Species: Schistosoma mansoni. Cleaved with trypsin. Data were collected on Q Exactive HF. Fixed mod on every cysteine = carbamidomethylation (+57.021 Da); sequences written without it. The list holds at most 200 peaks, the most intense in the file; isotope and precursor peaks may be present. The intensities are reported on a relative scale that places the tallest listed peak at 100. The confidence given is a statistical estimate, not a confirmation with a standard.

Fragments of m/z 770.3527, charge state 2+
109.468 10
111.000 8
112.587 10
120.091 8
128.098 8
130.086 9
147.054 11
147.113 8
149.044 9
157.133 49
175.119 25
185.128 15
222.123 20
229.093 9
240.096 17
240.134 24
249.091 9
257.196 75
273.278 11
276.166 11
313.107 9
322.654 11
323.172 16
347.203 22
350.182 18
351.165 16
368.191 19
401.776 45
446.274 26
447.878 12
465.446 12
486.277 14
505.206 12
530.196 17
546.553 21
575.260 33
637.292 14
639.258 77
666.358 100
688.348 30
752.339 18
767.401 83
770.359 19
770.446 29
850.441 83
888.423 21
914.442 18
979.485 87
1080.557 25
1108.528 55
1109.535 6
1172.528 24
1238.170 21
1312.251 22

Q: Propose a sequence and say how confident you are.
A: [Gln->pyro-Glu]-QKQEEM[Oxidation]TGYVATR (prob. 90%)

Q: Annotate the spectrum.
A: y6+ = 666.358; y9-CH4SO+ = 979.485; y8-CH4SO+ = 850.441; y7+ = 767.401; y10-CH4SO+ = 1108.528; y4+ = 446.274; y1+ = 175.119; b2+ = 240.134; y10+ = 1172.528; y3+ = 347.203; b2-H2O+ = 222.123; prec++ = 770.359; b3+ = 368.191; b3-H2O+ = 350.182; y8+ = 914.442; b3-NH3+ = 351.165; y2+ = 276.166; y10-CH4SO+ isotope = 1109.535

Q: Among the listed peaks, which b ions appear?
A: b2 and b3.

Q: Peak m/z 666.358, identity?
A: Identity of m/z 666.358: y6+ - the last 6 residues (GYVATR), charge 1+.

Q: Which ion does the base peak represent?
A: m/z 666.358 is due to y6+, that is, the last 6 residues (GYVATR), charge 1+.

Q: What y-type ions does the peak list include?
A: y1, y2, y3, y4, y6, y7, y8 and y10.